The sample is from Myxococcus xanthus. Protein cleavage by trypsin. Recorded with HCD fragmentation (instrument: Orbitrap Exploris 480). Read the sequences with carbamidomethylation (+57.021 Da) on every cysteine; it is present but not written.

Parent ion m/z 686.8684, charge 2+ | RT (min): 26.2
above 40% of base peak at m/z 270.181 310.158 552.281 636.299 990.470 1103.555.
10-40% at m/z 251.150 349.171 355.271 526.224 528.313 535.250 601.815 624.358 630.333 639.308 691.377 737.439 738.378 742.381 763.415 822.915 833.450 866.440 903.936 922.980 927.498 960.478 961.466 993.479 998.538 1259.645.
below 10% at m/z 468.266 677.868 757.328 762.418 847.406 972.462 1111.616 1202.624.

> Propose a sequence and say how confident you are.
LGVIK[Biotin]TWDSK
Confidence: 90%

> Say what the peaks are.
270.181 = b3, 349.171 = y3, 468.266 = internal-IK[Biotin], 535.250 = y4, 552.281 = y7++, 601.815 = y8++, 624.358 = internal-GVIK[Biotin], 636.299 = y5, 677.868 = precursor-H2O++, 737.439 = b5, 757.328 = internal-K[Biotin]TWD, 972.462 = y6-H2O, 990.470 = y6, 1103.555 = y7, 1202.624 = y8, 1259.645 = y9

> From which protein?
Small ribosomal subunit protein uS3 (rpsC, Q1D769), residues 12 to 21.

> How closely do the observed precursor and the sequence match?
The error is +0.1 ppm relative to the theoretical m/z of 686.8683.

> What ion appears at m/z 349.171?
At m/z 349.171: y3, corresponding to the last 3 residues (DSK), charge 1+.

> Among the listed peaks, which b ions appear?
b3 and b5.